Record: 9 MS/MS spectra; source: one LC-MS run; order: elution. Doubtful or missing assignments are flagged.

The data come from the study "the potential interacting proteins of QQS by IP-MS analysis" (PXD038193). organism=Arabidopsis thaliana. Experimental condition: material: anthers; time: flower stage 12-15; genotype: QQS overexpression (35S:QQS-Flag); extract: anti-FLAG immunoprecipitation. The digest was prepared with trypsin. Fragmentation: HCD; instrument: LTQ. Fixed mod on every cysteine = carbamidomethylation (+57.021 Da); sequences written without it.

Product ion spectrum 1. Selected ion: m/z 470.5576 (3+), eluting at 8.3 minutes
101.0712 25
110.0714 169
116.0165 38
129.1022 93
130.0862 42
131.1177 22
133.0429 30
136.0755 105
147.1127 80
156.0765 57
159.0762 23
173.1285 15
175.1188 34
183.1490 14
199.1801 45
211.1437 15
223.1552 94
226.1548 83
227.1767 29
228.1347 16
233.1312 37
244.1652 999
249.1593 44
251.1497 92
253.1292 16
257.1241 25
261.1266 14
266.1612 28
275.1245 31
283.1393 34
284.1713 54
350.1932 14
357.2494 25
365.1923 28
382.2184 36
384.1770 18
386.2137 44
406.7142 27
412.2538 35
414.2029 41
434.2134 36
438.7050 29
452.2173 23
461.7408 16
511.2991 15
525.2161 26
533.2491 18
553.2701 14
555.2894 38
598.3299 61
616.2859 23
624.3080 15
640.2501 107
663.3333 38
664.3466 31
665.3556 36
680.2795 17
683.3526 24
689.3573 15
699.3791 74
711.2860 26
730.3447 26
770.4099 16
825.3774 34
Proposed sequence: HIGGCDATSNLHK
ID confidence: near certain
Peaks accounted for:
110.0714  imm H
640.2501  b6
223.1552  a2
129.1022  y1-H2O
251.1497  b2
147.1127  y1
699.3791  y6
598.3299  y5
284.1713  y2
130.0862  y1-NH3
133.0429  imm C(cam)
266.1612  y2-H2O
365.1923  b4
711.2860  b7
228.1347  int(IGG)
770.4099  y7
511.2991  y4
350.1932  y6^2

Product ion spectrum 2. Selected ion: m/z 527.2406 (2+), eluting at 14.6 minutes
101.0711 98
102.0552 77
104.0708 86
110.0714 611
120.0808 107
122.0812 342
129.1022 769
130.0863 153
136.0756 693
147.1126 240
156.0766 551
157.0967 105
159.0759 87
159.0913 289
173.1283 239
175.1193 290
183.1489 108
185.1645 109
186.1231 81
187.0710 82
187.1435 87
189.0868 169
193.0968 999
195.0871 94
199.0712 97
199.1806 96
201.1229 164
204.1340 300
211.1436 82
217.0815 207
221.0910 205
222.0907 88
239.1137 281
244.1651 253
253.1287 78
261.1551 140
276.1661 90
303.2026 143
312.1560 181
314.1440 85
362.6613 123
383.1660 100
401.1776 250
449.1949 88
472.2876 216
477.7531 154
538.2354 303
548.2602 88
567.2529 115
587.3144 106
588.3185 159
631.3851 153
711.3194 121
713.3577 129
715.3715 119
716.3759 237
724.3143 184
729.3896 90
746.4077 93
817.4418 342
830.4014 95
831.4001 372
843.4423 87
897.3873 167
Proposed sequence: DTLWHSSAH
ID confidence: near certain
Peaks accounted for:
110.0714  imm H
156.0766  y1
538.2354  y5
159.0913  imm W
401.1776  y4
217.0815  b2
724.3143  y6
312.1560  b3-H2O
189.0868  a2
362.6613  y6^2
383.1660  y4-H2O
199.0712  b2-H2O
314.1440  y3

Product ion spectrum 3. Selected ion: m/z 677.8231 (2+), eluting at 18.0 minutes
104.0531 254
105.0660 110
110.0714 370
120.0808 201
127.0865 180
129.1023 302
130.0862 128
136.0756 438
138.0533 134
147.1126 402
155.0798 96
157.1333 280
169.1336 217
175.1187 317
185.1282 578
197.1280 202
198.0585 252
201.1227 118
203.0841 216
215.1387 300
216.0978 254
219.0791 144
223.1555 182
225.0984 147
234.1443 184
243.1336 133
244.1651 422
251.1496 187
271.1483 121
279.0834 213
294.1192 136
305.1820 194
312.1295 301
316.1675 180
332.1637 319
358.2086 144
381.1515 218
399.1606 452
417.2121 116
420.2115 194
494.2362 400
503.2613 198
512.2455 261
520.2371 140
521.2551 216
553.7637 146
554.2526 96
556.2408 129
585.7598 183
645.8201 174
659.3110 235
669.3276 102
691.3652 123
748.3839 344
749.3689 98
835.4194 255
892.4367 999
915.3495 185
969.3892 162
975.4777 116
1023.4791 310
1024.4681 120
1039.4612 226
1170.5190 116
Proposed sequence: IAM[+15.9949]MGSGGLTDASK
ID confidence: toss-up
Could also be: IAMM[+15.9949]GSGGLTDASK [toss-up]
Same sequence; the site is what is uncertain.
Peaks accounted for, taking the likeliest candidate:
892.4367  y10
185.1282  b2
147.1126  y1
748.3839  y8
332.1637  b3
1023.4791  y11
129.1023  y1-H2O
157.1333  a2
512.2455  y11^2
835.4194  y9
104.0531  imm M
521.2551  y5
420.2115  y4
305.1820  y3
234.1443  y2
585.7598  y12^2
645.8201  precursor-CH4SO^2
553.7637  y12-CH4SO^2
130.0862  y1-NH3
691.3652  y7
1170.5190  y12

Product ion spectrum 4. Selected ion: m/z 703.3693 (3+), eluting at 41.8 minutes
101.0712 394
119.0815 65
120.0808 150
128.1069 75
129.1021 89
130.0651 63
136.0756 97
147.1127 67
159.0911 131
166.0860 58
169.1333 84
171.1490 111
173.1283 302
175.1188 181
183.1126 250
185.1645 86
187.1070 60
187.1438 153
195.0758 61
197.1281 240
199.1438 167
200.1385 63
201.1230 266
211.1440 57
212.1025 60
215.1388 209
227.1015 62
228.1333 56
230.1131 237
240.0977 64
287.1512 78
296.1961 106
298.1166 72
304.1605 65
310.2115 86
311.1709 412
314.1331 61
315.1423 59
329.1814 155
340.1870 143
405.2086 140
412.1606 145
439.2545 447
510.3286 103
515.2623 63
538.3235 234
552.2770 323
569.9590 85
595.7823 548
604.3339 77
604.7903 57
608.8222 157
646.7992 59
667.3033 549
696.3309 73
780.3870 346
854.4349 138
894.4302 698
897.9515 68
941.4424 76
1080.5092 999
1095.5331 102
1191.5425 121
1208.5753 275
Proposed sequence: LTVSPESIQLVSEHAAANNK
ID confidence: likely
Peaks accounted for:
101.0712  imm Q
197.1281  b2-H2O
215.1388  b2
187.1438  a2
854.4349  y16^2
296.1961  b3-H2O
129.1021  y1-H2O
941.4424  y9
897.9515  y17^2
147.1127  y1

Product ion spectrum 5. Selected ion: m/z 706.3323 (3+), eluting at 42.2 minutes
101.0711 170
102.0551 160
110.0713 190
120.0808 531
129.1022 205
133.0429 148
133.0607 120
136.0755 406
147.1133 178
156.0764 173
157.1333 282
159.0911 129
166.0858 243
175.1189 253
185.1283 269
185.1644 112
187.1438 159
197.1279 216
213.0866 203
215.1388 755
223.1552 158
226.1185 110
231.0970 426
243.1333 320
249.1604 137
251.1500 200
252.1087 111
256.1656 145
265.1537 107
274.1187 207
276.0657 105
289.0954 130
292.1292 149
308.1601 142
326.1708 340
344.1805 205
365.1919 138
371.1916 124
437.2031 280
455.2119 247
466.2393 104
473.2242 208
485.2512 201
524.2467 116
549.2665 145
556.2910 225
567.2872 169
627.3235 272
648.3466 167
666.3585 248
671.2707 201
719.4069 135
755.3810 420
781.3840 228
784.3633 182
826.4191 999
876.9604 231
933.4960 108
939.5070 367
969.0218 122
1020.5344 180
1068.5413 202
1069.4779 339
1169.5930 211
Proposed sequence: HNITTVDCQPSGPAGGM[+15.9949]LVF
ID confidence: very likely
Peaks accounted for:
120.0808  imm F
1069.4779  b9
666.3585  b6
166.0858  y1
781.3840  b7
110.0713  imm H
101.0711  imm Q
567.2872  b5
648.3466  b6-H2O
133.0429  imm C(cam)
365.1919  b3
252.1087  b2
265.1537  y2
466.2393  b4

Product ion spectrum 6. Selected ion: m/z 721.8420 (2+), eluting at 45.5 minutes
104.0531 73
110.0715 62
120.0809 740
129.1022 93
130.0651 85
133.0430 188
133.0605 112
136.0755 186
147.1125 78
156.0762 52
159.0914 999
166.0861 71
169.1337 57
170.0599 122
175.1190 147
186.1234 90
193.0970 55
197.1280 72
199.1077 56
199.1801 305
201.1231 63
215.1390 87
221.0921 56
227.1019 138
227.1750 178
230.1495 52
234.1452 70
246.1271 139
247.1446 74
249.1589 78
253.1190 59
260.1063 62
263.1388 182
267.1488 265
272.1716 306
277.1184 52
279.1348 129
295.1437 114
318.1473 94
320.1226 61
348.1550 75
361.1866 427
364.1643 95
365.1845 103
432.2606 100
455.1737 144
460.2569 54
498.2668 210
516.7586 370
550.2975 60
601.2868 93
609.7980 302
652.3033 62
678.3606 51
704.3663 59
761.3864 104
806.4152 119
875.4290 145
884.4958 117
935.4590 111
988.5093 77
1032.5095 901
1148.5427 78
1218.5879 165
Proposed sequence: FFCINGPEIMSK
ID confidence: near certain
Peaks accounted for:
120.0809  imm F
267.1488  a2
133.0430  imm C(cam)
875.4290  y8
455.1737  b3
295.1437  b2
761.3864  y7
365.1845  y3
129.1022  y1-H2O
147.1125  y1
1148.5427  y10
988.5093  y9
348.1550  y3-NH3
104.0531  imm M
234.1452  y2
704.3663  y6
460.2569  y4-H2O

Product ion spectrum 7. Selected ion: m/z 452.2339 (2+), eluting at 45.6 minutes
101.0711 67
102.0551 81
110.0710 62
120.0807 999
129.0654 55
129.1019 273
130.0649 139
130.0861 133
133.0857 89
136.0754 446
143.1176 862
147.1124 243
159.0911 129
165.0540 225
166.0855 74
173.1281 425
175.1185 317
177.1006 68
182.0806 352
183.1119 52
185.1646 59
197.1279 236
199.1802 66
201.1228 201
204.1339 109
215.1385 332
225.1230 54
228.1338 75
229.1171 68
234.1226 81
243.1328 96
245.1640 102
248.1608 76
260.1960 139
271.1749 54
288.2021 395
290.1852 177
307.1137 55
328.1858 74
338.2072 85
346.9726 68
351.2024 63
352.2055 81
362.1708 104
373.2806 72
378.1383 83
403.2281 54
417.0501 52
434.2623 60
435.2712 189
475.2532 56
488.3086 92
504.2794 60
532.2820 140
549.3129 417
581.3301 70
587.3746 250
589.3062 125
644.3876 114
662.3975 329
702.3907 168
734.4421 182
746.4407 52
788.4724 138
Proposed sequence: KLFDFAY
ID confidence: long shot
Peaks accounted for:
120.0807  imm F
136.0754  imm Y
182.0806  y1
504.2794  b4

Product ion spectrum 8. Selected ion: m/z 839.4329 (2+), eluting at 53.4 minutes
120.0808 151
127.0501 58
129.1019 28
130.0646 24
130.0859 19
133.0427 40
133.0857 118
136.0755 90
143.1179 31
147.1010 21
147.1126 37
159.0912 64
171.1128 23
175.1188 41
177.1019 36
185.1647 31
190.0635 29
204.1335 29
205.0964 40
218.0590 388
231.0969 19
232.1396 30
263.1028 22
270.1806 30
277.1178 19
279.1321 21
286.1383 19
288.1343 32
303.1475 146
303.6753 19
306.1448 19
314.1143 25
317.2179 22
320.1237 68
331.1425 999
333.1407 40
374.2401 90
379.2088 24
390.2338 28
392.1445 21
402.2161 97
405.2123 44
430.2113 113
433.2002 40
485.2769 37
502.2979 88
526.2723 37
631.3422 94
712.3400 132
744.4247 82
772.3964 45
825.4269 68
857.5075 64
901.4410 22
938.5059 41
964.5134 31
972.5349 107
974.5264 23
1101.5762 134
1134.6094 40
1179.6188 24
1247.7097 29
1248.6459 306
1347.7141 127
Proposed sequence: CGLVFEDLLEQGGLK
ID confidence: near certain
Peaks accounted for:
331.1425  b3
218.0590  b2
1248.6459  y11
120.0808  imm F
303.1475  a3
1101.5762  y10
1347.7141  y12
430.2113  b4
972.5349  y9
402.2161  a4
631.3422  y6
374.2401  y4
502.2979  y5
744.4247  y7
857.5075  y8
133.0427  a1
147.1126  y1
143.1179  int(GL-CO)
270.1806  int(GLV)
190.0635  a2
129.1019  y1-H2O
171.1128  int(GL)
317.2179  y3
392.1445  int(FED)
277.1178  int(FE)
130.0859  y1-NH3

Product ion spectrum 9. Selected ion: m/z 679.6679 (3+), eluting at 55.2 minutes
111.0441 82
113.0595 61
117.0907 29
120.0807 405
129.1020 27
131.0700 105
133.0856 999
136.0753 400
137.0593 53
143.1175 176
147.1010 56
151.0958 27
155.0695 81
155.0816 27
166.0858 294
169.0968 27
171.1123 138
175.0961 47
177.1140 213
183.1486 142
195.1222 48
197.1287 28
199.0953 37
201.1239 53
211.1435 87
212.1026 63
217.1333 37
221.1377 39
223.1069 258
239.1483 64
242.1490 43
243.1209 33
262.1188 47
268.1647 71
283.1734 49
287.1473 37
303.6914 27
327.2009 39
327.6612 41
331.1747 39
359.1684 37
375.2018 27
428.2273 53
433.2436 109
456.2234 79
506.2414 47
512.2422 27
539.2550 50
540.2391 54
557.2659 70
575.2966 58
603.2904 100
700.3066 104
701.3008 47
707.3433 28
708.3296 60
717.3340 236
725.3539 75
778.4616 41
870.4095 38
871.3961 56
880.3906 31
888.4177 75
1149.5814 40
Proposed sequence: GLAGSGNPAYPGGPFFNPLGF
ID confidence: very likely
Peaks accounted for:
120.0807  imm F
136.0753  imm Y
166.0858  y1
223.1069  y2
143.1175  a2
171.1123  b2
433.2436  y4
603.2904  int(PFFNP)
456.2234  int(PGGPF)
725.3539  b9
888.4177  b10
268.1647  int(PLG)
557.2659  b7
212.1026  int(PGG)
708.3296  b9-NH3
871.3961  b10-NH3
540.2391  b7-NH3
539.2550  b7-H2O
506.2414  int(PFFN)
242.1490  b3
870.4095  b10-H2O
359.1684  int(FNP)
707.3433  b9-H2O